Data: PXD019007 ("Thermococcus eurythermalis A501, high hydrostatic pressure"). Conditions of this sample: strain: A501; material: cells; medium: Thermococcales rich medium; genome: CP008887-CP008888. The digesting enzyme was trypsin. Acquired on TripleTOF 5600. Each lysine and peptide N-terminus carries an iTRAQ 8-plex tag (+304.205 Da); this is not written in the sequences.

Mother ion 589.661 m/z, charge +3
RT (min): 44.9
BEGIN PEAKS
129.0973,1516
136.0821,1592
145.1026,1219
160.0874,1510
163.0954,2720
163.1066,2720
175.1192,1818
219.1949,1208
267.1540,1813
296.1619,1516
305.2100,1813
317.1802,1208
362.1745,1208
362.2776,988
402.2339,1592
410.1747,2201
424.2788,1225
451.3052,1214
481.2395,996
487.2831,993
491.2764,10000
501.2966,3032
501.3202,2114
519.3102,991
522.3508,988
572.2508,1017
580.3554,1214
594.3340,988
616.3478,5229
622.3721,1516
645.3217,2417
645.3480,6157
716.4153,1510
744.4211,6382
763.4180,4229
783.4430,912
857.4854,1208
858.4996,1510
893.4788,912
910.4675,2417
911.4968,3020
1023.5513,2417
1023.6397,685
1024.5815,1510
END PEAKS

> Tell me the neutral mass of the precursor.
Result 1765.961 Da; calc: (m/z − 1.00728) × 3.

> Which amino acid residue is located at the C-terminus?
Arginine, written R.

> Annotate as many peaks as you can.
175.1192 y1 +R; 501.3202 y4 +VIN; 616.3478 y5 +D; 763.4180 y6 +F; 910.4675 y7 +F; 1023.5513 y8 +I; 491.2764 b2 +AD; 645.3480 b4 +PG; 744.4211 b5 +V; 362.1745 int(FDV); 410.1747 int(FFD)

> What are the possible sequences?
#1 ADPGVIFFDVINR (99%)